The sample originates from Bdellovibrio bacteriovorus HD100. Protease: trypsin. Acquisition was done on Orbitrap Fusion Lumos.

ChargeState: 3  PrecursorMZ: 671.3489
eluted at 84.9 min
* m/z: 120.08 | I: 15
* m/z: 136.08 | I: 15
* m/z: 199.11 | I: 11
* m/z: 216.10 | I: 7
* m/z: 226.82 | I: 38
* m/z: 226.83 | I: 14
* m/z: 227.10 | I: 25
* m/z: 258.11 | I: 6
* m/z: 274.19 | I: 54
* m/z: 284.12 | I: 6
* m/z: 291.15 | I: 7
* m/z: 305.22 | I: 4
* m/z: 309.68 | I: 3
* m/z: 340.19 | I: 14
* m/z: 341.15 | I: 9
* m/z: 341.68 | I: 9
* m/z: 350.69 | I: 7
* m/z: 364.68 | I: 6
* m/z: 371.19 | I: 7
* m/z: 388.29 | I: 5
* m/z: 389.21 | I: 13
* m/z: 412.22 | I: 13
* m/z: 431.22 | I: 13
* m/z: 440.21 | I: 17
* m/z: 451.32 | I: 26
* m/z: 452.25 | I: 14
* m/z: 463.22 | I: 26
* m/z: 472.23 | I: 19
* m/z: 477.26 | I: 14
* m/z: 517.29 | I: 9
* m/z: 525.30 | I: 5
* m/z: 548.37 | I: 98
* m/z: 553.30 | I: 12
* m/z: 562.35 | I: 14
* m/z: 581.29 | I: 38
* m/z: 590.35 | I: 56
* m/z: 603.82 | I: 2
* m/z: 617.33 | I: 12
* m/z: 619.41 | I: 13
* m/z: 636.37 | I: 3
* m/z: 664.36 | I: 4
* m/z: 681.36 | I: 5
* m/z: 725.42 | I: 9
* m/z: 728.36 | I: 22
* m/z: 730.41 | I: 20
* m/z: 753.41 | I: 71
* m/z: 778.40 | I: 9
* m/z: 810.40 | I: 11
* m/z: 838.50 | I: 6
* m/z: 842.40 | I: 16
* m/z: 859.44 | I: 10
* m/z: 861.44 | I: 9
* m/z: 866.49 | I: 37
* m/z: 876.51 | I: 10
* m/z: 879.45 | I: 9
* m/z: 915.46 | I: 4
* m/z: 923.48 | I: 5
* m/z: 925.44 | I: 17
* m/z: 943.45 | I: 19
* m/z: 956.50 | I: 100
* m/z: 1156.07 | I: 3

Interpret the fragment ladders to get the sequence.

For precursor m/z 671.3489 and charge 3+: neutral mass 2011.025 Da.

y ladder (C-terminus first), start = water + proton (19.018):
y2 274.19: +255.17 = possibly R + V
y3 389.21: +115.02 = D
y5 617.33: +228.12 = possibly D + L/I, or E + V
y6 730.41: +113.08 = L/I
y7 859.44: +129.03 = E
y8 956.50: +97.06 = P
End of the y ladder to MH+: 1055.53 = a gap (residues unknown)

b ions in order from the N-terminus, measured from a proton (1.007):
b1 452.25: +451.24 = M(+15.99) with the terminal +304.21
b2 581.29: +129.04 = E
b3 728.36: +147.07 = F
b4 842.40: +114.04 = N
b5 943.45: +101.05 = T

Across the two ladders, b 943.45 to the complement of y 956.50: 113.09 = L/I

Putting the steps together: [+304.2071]-M[+15.9949]EFNTLPEL<228.12>D<255.17>. This is not a full sequence. Read L as L or I.

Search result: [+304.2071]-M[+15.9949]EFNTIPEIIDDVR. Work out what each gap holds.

Gap 228.12 -> ID (228.111)
Gap 255.17 -> VR (255.170)
Its calculated mass is 2011.026 Da, and the precursor gives 2011.025.

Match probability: 0.99
Fragment assignments: 274.19: y2, 389.21: y3, 617.33: y5, 730.41: y6, 859.44: y7, 956.50: y8, 452.25: b1, 581.29: b2, 728.36: b3, 842.40: b4, 943.45: b5, 517.29: b2-CH4SO, 664.36: b3-CH4SO, 778.40: b4-CH4SO, 879.45: b5-CH4SO, 925.44: b5-H2O, 553.30: a2, 915.46: a5, 340.19: internal-IPE, 120.08: imm F, 305.22: whole tag